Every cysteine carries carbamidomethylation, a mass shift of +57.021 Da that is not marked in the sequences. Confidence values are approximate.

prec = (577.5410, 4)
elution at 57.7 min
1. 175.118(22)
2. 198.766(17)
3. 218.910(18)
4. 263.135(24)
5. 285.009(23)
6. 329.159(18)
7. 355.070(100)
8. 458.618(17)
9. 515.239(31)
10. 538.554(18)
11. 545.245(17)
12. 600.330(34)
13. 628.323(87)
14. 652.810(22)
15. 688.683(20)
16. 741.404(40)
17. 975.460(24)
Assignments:
- 329.16: b3
- 515.24: b4
- 600.33: a5
- 628.32: b5
- 652.81: y11++
- 741.40: b6
- 975.46: y8
Proposed peptide: RGDWLIYVTDLGQEEHFTK
Est. probability: 0.90
Modifications: none
Calculated mass: 2306.1331 Da
Backbone bonds with an ion: 6 of 18
Protein match: arginine--tRNA ligase (TGGT1_210840, S7UKP6)
Protein positions: 327-345
Taxon: Toxoplasma gondii
Residues the ladder does not order: R1-D3, Y7-V8, T9-L11, G12-K19

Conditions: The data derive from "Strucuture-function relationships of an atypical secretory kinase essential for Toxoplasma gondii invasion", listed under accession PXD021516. Species sampled: Toxoplasma gondii GT1. Cleaved with trypsin. Spectra from Q Exactive Plus.